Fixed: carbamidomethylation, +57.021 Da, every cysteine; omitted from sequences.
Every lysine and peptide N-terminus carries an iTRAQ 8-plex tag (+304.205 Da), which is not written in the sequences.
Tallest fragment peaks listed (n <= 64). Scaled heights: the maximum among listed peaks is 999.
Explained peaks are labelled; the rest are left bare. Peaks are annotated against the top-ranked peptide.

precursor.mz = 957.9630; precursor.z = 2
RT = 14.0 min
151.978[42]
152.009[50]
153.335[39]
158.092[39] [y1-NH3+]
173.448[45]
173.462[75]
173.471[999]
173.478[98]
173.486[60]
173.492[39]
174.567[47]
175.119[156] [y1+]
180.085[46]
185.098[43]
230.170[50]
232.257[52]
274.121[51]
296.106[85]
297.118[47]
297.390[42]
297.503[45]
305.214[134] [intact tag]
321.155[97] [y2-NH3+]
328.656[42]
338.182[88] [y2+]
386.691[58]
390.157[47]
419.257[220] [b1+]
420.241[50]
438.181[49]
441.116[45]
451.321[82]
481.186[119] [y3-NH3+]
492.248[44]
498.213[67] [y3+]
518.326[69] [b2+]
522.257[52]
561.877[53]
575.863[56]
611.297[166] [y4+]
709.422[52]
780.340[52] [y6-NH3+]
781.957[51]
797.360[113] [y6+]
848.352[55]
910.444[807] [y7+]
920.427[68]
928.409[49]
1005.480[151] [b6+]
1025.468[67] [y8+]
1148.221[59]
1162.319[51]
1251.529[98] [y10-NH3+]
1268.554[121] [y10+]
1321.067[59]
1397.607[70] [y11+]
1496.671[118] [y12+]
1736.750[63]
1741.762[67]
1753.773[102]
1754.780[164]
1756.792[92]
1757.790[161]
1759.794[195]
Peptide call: NVENEDIGELCYR (firm, 99%)
Modified residues: only the fixed ones
Source protein: Protein HGH1 (HGH1, P48362)
Position in protein: 335-347
Organism: Saccharomyces cerevisiae
Measured neutral mass: 1913.911 Da
Stretches of unproven order: N4-E5, G8-E9

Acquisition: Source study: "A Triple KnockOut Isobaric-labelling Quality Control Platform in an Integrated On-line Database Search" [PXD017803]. Sample source (organism): Saccharomyces cerevisiae. The sample was digested using trypsin. Fragmentation mode: HCD.